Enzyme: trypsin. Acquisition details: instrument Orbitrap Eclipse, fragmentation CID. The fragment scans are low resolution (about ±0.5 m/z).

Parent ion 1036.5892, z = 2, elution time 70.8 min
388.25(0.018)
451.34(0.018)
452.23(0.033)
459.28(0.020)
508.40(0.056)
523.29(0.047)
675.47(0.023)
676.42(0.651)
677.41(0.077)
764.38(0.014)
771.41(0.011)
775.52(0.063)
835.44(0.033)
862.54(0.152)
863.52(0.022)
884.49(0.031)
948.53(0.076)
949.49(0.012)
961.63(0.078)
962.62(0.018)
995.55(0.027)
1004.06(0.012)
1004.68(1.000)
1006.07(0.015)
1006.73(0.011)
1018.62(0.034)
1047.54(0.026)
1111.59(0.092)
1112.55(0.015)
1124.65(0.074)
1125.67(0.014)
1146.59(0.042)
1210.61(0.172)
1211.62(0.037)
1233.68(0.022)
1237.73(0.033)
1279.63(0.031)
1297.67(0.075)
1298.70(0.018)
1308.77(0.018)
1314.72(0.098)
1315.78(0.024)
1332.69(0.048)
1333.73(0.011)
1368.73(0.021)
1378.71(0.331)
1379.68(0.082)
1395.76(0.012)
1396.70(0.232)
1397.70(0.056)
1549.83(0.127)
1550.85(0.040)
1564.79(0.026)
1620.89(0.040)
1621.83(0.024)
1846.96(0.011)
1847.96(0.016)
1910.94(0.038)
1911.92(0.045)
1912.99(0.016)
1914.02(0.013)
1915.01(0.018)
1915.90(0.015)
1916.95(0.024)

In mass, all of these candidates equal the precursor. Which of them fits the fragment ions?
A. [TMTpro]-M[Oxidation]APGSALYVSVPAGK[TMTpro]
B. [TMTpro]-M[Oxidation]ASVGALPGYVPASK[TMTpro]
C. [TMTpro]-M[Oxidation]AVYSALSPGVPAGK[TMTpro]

Choice A, [TMTpro]-M[Oxidation]APGSALYVSVPAGK[TMTpro]. Matched b and y fragment ions: 22 for A, 8 for B and 12 for C.

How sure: 0.99
Labelled peaks: 451.34 y1; 452.23 b1; 508.40 y2; 523.29 b2; 676.42 y4; 677.41 b4; 764.38 b5; 775.52 y5; 835.44 b6; 862.54 y6; 863.52 y6 isotope; 948.53 b7; 949.49 b7 isotope; 961.63 y7; 962.62 y7 isotope; 1111.59 b8; 1112.55 b8 isotope; 1124.65 y8; 1125.67 y8 isotope; 1210.61 b9; 1211.62 b9 isotope; 1237.73 y9; 1279.63 b10-H2O; 1297.67 b10; 1298.70 b10 isotope; 1368.73 a11; 1378.71 b11-H2O; 1379.68 b11-H2O isotope; 1396.70 b11; 1397.70 b11 isotope; 1549.83 y13; 1550.85 y13 isotope; 1564.79 b13; 1620.89 y14; 1621.83 b14